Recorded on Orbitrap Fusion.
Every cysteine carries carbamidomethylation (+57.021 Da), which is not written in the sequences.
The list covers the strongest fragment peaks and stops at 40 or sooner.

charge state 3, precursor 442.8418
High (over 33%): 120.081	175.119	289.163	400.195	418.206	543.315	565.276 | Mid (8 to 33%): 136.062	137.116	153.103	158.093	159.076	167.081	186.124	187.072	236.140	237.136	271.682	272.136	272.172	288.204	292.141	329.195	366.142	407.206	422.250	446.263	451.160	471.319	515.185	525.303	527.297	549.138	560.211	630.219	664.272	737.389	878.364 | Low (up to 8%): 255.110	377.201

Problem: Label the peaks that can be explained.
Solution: 175.119 y1 +R | 289.163 y2 +N | 418.206 y3 +E | 565.276 y4 +F | 158.093 y1-NH3 | 272.136 y2-NH3 | 400.195 y3-H2O | 878.364 y7-H3PO4 | 167.081 b3-H2O(2+) | 664.272 b6-H3PO4 | 186.124 a2 | 237.136 VH internal | 549.138 HS(ph)ED internal | 120.081 immonium F

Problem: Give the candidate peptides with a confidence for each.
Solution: NVHS(ph)EDFENR
Probability correct: 99%

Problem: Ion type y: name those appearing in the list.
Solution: y1, y2, y3 and y4.